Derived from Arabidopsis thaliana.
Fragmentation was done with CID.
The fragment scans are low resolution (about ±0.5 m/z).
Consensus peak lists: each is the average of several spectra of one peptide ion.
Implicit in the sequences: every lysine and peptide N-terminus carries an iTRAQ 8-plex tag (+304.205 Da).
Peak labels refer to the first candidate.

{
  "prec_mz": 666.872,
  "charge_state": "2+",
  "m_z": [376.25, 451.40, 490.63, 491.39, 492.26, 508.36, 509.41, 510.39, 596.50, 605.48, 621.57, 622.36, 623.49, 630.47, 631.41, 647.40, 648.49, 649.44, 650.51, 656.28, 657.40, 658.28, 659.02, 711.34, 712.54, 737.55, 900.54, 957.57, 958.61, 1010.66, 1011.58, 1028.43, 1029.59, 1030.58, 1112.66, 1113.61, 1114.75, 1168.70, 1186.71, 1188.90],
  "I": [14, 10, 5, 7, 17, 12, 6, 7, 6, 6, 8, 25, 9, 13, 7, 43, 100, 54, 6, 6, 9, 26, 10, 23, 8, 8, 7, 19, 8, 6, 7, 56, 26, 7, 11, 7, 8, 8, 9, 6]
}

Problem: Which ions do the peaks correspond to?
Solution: 451.40 y1, 508.36 y2, 622.36 y3, 737.55 y4, 900.54 y5, 957.57 y6, 376.25 b1, 596.50 b3, 711.34 b4, 491.39 y2-NH3, 605.48 y3-NH3, 623.49 y3 iso1, 958.61 y6 iso1

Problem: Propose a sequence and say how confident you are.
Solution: AGYDNGK
Confidence: high, 99%
Lower-ranked matches: -

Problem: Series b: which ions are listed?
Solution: b1, b3 and b4.